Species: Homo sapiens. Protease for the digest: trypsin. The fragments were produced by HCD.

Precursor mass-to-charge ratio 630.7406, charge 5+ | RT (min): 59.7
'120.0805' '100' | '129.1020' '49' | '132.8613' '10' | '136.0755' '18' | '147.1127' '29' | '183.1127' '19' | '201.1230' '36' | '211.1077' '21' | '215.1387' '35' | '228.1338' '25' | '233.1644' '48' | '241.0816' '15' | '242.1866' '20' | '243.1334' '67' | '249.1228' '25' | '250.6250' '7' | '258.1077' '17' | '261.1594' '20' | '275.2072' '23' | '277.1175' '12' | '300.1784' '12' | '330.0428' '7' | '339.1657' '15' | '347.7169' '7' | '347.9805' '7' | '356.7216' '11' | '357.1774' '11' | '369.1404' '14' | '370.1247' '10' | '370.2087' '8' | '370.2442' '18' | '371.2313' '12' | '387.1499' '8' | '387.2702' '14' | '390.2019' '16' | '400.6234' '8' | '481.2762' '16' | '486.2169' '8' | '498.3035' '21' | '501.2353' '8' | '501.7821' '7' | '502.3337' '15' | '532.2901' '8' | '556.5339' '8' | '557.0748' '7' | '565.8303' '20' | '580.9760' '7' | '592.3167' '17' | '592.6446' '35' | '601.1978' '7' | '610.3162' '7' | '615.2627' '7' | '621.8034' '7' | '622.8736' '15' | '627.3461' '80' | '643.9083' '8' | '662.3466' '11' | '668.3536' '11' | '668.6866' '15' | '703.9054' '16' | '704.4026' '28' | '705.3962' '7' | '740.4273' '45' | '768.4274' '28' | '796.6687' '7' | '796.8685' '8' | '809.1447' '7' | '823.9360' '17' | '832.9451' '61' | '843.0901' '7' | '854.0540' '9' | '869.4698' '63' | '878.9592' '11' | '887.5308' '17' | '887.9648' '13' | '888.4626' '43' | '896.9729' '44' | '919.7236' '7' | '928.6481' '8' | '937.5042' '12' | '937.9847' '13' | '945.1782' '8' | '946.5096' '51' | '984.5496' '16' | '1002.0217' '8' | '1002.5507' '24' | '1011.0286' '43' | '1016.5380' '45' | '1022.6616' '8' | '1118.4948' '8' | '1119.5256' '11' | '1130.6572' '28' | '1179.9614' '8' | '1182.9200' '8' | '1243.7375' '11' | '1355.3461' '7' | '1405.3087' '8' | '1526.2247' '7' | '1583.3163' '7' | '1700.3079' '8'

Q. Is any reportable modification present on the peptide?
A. No, nothing to report.

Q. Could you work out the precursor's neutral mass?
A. Neutral mass: 3148.667 Da; formula: (m/z − 1.00728) × 5.

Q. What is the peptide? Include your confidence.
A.
- KLQQELEFLEVQEEYIKDEQKNLKK, probability 0.99

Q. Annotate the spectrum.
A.
120.0805	F immonium
129.1020	y1-H2O+
136.0755	Y immonium
147.1127	y1+
215.1387	internal-EL-CO
228.1338	internal-VQ
233.1644	internal-FL-CO
242.1866	b2+
243.1334	internal-EL
249.1228	internal-EF-CO
258.1077	internal-QE
261.1594	internal-FL
275.2072	y2+
277.1175	internal-EF
339.1657	internal-EVQ-H2O
357.1774	internal-EVQ
369.1404	internal-QEE-H2O
370.2087	internal-LQQ
370.2442	b3+
371.2313	y6-NH3++
387.1499	internal-QEE
390.2019	internal-LEF
481.2762	b4-NH3+
486.2169	internal-EVQE
498.3035	b4+
501.7821	y8++
502.3337	y4+
565.8303	y9++
610.3162	b5-NH3+
627.3461	b5+
703.9054	y11++
704.4026	y11++ 13C
740.4273	b6+
768.4274	y12++
823.9360	y13-H2O++
832.9451	y13++
869.4698	b7+
887.5308	y7+
887.9648	y14-H2O++
888.4626	y14-NH3++
896.9729	y14++
937.5042	y15-H2O++
946.5096	y15++
984.5496	y8-H2O+
1002.5507	y8+
1011.0286	y16++
1016.5380	b8+
1130.6572	y9+
1243.7375	y10+

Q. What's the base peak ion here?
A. Identity of m/z 120.0805: F immonium - the immonium ion of phenylalanine.

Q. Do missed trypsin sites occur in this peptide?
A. No cut occurred after K1, K17, K21 and K24, so the count is 4.

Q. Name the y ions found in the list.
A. y1, y2, y4, y7, y8, y9, y10, y11, y12, y13, y14, y15 and y16.

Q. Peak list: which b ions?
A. b2, b3, b4, b5, b6, b7 and b8.